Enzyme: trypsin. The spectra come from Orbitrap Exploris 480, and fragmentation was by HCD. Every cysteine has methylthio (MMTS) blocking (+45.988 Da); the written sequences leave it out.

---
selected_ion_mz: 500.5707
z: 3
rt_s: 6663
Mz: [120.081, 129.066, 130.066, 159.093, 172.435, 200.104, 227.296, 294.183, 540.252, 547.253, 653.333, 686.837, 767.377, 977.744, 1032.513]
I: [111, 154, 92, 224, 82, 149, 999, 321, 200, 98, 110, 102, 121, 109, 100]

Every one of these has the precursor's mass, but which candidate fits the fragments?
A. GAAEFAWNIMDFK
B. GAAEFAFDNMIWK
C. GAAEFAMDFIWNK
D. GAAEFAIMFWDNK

It's A: GAAEFAWNIMDFK. The number of matched b and y ions is 7 for A, 3 for B, 3 for C and 3 for D.

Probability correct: 99%
Labelled peaks:
120.081  imm. F
129.066  b2
159.093  imm. W
200.104  b3
294.183  y2
540.252  y4
547.253  b6
653.333  y5
767.377  y6